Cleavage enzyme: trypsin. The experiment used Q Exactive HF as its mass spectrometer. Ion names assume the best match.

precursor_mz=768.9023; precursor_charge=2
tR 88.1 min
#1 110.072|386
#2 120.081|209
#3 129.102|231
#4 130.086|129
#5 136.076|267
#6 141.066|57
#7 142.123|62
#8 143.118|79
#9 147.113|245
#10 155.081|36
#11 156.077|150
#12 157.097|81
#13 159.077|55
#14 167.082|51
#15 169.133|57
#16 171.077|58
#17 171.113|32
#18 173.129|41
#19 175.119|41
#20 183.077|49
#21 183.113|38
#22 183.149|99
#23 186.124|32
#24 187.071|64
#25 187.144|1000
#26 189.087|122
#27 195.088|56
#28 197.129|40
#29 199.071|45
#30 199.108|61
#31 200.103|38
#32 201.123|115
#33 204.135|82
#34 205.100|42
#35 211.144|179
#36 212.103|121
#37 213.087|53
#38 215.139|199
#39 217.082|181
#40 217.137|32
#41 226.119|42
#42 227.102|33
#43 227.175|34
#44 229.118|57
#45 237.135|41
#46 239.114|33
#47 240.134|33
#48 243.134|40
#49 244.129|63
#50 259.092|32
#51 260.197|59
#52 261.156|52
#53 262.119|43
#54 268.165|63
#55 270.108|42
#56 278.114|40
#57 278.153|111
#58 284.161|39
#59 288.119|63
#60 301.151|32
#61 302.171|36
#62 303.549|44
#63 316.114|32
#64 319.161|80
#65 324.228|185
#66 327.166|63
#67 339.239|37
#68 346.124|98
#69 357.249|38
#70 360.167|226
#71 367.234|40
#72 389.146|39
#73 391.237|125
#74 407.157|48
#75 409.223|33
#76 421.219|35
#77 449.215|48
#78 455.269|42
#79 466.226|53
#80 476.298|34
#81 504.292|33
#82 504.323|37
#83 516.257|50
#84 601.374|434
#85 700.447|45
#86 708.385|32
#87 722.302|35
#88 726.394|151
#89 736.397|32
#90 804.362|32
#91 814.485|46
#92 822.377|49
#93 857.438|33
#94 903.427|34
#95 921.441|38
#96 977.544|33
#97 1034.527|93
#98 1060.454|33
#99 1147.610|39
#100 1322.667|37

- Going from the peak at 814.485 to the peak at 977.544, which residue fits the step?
  Subtraction gives 163.059, which matches the residue mass of tyrosine (Y) (163.063).

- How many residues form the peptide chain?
  It contains 13 residues.

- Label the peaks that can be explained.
  147.113,y1
278.153,y2
391.237,y3
504.323,y4
601.374,y5
700.447,y6
814.485,y7
977.544,y8
1322.667,y11
215.139,b2
302.171,b3
129.102,y1-H2O
130.086,y1-NH3
197.129,b2-H2O
284.161,b3-H2O
187.144,a2
324.228,int PLL
346.124,int SEE
389.146,int EYN-H2O
407.157,int EYN
455.269,int PLLM
136.076,imm. Y

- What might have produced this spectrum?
  TISEEYNVPLLMK, probability 0.99

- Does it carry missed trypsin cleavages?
  Count: 0.

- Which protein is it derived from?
  Protein NrdI (nrdI, P0C1S2), residues 88 to 100 (not unique: other genes encoding it, 1).

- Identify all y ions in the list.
  y1, y2, y3, y4, y5, y6, y7, y8 and y11.

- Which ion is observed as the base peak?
  Assignment for m/z 187.144: a2, i.e. the first 2 residues (TI), charge 1+, minus CO.